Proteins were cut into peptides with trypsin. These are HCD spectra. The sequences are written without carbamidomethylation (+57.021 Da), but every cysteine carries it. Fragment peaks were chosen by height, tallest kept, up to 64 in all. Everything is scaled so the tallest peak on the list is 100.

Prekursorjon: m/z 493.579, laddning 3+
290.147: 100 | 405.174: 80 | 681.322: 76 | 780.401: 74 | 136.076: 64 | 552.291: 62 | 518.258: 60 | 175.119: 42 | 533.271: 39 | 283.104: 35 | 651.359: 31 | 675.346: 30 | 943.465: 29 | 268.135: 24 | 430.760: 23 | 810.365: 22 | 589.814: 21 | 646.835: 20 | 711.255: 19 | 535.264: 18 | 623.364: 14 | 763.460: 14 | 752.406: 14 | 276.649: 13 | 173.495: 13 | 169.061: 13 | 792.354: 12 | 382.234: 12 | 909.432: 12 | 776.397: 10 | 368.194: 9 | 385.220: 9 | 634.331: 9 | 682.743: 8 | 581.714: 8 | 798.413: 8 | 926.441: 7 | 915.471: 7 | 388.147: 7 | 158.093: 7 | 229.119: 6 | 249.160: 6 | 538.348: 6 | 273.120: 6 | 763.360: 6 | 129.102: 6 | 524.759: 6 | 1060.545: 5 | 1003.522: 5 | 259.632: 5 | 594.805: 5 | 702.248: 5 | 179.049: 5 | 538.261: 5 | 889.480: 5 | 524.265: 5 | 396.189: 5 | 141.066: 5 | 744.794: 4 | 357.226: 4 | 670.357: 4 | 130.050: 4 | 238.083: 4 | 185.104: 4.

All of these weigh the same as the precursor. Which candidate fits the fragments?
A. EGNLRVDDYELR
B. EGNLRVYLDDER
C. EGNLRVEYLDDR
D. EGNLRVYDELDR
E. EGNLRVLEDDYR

C, which is EGNLRVEYLDDR. Matches (b and y ions) = 7 for A, 8 for B, 13 for C, 8 for D and 7 for E.

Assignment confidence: 99%
Identified fragments: 175.119 -> y1 +R, 290.147 -> y2 +D, 405.174 -> y3 +D, 518.258 -> y4 +L, 259.632 -> y4++, 681.322 -> y5 +Y, 810.365 -> y6 +E, 909.432 -> y7 +V, 533.271 -> y8++ +R, 589.814 -> y9++ +L, 646.835 -> y10++ +N, 675.346 -> y11++ +G, 798.413 -> b7, 158.093 -> y1-NH3, 388.147 -> y3-NH3, 792.354 -> y6-H2O, 524.265 -> y8-H2O++, 524.759 -> y8-NH3++, 169.061 -> b2-H2O, 283.104 -> b3-H2O, 396.189 -> b4-H2O, 552.291 -> b5-H2O, 276.649 -> b5-H2O++, 651.359 -> b6-H2O, 780.401 -> b7-H2O, 943.465 -> b8-H2O, 273.120 -> a3, 229.119 -> internal-VE, 385.220 -> internal-RVE, 136.076 -> imm(Y)